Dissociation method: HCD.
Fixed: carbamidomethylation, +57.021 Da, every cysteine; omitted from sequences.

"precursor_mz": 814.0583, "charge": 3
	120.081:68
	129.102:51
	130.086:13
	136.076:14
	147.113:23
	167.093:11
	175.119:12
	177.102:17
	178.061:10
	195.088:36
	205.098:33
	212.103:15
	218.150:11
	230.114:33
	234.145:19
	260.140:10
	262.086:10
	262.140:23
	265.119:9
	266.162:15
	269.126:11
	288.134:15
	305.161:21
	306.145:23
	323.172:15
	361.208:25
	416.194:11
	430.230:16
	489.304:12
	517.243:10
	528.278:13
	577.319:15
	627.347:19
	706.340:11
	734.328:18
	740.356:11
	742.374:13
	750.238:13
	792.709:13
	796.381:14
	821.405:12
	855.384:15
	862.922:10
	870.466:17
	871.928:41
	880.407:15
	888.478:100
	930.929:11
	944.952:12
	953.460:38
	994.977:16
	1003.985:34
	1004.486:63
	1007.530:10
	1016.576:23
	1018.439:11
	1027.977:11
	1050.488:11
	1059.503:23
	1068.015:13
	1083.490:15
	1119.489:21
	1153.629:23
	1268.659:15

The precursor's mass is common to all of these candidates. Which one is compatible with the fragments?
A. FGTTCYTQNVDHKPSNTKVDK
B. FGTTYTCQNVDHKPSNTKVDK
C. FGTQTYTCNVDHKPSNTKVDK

C
Matched b and y ions: 12 for A, 12 for B and 16 for C.

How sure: near certain
Assignments:
immonium F: 120.081
y1-H2O: 129.102
y1-NH3: 130.086
immonium Y: 136.076
y1: 147.113
a2: 177.102
b2: 205.098
int(TQ-H2O): 212.103
int(TQ): 230.114
int(TC): 262.086
y2: 262.140
int(TY): 265.119
int(HK): 266.162
b3-H2O: 288.134
b3: 306.145
y3: 361.208
b4-H2O: 416.194
y4: 489.304
b5-H2O: 517.243
int(PSNTK): 528.278
y10++: 577.319
int(PSNTKV): 627.347
y14++: 821.405
y15-H2O++: 862.922
y8-H2O: 870.466
y15++: 871.928
y8: 888.478
y16-NH3++: 944.952
y16++: 953.460
y17-H2O++: 994.977
y17++: 1003.985
y17++ isotope: 1004.486
y9: 1016.576
y18-NH3++: 1059.503
y18++: 1068.015
y10: 1153.629
y11: 1268.659